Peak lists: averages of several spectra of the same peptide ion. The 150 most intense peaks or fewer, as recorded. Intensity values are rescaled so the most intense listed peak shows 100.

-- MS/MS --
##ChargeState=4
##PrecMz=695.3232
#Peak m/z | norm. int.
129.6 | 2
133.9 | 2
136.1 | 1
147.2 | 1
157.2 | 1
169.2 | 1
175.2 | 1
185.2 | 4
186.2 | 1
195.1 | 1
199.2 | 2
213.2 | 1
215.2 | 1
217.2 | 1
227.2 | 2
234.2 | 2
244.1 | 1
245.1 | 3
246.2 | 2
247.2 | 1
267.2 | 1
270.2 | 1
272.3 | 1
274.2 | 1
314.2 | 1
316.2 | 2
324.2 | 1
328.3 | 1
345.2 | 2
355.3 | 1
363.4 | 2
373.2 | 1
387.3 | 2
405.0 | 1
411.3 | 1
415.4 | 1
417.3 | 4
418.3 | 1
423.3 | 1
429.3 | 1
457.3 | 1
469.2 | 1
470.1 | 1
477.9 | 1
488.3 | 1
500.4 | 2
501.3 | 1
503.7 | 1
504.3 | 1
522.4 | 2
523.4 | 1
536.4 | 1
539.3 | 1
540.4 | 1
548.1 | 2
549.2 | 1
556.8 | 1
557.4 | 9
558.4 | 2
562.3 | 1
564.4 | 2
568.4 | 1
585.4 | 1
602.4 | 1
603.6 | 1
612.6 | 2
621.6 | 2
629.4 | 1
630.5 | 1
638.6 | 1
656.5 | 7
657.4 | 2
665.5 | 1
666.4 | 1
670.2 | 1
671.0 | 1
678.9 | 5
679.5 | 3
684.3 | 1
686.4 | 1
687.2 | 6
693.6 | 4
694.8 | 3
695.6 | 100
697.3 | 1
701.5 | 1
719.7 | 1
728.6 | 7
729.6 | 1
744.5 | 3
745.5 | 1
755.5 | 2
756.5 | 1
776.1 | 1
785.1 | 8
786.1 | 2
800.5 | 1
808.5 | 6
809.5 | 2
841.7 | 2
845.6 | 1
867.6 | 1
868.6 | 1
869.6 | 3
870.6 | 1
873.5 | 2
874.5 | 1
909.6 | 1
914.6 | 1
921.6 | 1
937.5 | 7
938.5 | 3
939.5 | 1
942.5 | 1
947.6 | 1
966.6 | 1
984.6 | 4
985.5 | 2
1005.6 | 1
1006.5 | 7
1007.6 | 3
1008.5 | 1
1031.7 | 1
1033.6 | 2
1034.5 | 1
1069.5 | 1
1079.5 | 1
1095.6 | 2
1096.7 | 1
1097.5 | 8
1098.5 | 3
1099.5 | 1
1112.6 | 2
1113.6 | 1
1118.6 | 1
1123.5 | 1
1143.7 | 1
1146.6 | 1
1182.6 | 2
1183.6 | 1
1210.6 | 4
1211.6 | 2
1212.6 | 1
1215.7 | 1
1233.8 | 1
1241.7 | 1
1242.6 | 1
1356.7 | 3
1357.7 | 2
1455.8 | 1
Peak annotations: y1 +K at 147.2; y2 +S at 234.2; y3 +E at 363.4; y4 +H at 500.4; y5 +G at 557.4; y6 +V at 656.5; y7 +V at 755.5; y8 +N at 869.6; y9 +D at 984.6; y10 +Q at 1112.6; y11 +E at 1241.7; y11++ at 621.6; y12 +D at 1356.7; y12++ at 678.9; y13 +V at 1455.8; y13++ at 728.6; y14++ +L at 785.1; y15++ +I at 841.7; y16++ +C[Carbamidomethyl] at 921.6; b2 +RL at 270.2; b3 +M[Oxidation] at 417.3; b4 +F at 564.4; b6 +ED at 808.5; b6++ at 405.0; b7 +E at 937.5; b8 +C[Carbamidomethyl] at 1097.5; b9 +I at 1210.6; y2-NH3 at 217.2; y3-H2O at 345.2; y5-H2O at 539.3; y9-H2O at 966.6; y10-NH3 at 1095.6; b8-H2O at 1079.5; a4 at 536.4; b3 isotope at 418.3; y4 isotope at 501.3; y5 isotope at 558.4; y6 isotope at 657.4; y7 isotope at 756.5; b6 isotope at 809.5; y8 isotope at 870.6; b7 isotope at 938.5; y9 isotope at 985.5; y10-NH3 isotope at 1096.7; b8 isotope at 1098.5; y10 isotope at 1113.6; b9 isotope at 1211.6; y11 isotope at 1242.6; y12 isotope at 1357.7
Hits:
1. RLM[Oxidation]FEDEC[Carbamidomethyl]ILVDEQDNVVGHESK, secure, 99%
Calculated mass: 2777.2636 Da
Cleavages seen: 20 of 22
Residues whose order the peaks leave open: R1-L2, E5-D6

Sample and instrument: Derived from Zea mays. The technique used to fragment the peptides was HCD. Fragments were measured at unit resolution, so match them within 0.5 m/z.